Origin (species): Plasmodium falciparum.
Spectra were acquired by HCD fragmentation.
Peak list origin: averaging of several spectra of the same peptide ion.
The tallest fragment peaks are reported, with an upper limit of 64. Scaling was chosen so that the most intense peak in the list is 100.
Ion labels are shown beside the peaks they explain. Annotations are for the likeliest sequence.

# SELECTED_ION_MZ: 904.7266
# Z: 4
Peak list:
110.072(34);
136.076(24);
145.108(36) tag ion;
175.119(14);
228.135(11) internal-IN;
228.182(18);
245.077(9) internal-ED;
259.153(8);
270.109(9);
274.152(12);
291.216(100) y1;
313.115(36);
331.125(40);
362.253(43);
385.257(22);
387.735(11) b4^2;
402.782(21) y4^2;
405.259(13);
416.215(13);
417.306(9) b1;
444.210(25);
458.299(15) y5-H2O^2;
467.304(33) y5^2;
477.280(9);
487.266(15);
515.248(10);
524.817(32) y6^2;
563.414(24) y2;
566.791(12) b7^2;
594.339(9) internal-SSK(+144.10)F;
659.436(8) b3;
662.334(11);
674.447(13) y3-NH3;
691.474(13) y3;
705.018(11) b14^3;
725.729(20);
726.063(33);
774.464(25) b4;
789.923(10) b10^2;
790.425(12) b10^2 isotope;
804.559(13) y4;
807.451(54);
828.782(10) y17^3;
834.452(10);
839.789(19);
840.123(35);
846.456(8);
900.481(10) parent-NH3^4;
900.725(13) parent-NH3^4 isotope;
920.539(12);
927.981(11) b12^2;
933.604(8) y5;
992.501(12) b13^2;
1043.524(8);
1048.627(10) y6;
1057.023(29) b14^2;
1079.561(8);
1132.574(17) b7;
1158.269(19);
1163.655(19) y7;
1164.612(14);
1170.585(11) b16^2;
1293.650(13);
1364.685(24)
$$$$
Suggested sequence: (+144.10)-K(+144.10)IEDENDSSK(+144.10)FEEEINIDDEIQK(+144.10)K(+144.10) (prob. 99%)
Chemical formula: C142[13C]15H255N36[15N]5O55; Theoretical neutral mass: 3614.8772 Da